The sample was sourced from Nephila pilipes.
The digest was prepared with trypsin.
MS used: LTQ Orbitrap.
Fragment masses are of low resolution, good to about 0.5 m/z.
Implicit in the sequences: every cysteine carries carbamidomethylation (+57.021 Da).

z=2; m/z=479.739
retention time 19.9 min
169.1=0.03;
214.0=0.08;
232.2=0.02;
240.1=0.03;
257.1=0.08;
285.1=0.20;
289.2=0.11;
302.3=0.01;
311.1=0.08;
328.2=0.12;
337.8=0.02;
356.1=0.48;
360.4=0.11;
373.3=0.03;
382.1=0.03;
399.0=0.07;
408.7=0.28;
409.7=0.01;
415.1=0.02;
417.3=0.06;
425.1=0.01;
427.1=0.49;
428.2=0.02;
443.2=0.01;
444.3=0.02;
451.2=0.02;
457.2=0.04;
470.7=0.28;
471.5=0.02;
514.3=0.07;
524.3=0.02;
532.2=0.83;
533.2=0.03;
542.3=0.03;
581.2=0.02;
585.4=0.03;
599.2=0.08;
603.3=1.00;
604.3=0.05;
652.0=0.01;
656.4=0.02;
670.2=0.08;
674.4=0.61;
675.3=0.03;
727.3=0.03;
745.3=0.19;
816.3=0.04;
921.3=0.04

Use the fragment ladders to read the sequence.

Precursor at m/z 479.739 and 2+, hence neutral mass 957.463 Da.

Here is the y series, read from the C-terminus and starting from water plus a proton (19.018):
y2 232.2: +213.2 = possibly G + R, or N + V (order not shown)
y3 289.2: +57.0 = G
y? 417.3: +128.1 = possibly K/Q, or A + G (order not shown)
y? 532.2: +114.9 = D
y? 603.3: +71.1 = A
y? 674.4: +71.1 = A
y? 745.3: +70.9 = A
y? 816.3: +71.0 = A
Going from the last y ion to the whole peptide (MH+): 142.2 = tentatively A + A

Take a proton (1.007) as the start and read the b series from the N-terminus:
b? 214.0: +213.0 = possibly G + R, or N + V (order not shown)
b? 285.1: +71.1 = A
b? 356.1: +71.0 = A
b? 427.1: +71.0 = A
b? 542.3: +115.2 = D
b? 599.2: +56.9 = G
b? 670.2: +71.0 = A
The whole peptide (MH+ - H2O) lies 270.3 above the last b ion, matching possibly N + R (order not shown)

These steps get as far as [gap 142.2]AAAADGAG[gap 213.2], leaving the gaps open.

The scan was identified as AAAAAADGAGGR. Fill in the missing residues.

142.2 = AA (calculated 142.074)
213.2 = GR (calculated 213.123)
Calculated mass 957.463 Da; observed 957.463 Da.

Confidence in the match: very high, 99%
Annotated peaks:
b3: 214.0
y2: 232.2
a4: 257.1
b4: 285.1
y3: 289.2
a5: 328.2
b5: 356.1
y9++: 373.3
y10++: 408.7
y5: 417.3
b6: 427.1
b6 13C: 428.2
y11++: 444.3
precursor-H2O++: 470.7
b7-H2O: 524.3
y6: 532.2
y6 13C: 533.2
b7: 542.3
b8-H2O: 581.2
y7-H2O: 585.4
b8: 599.2
y7: 603.3
y7 13C: 604.3
y8-H2O: 656.4
b9: 670.2
y8: 674.4
y8 13C: 675.3
y9: 745.3
y10: 816.3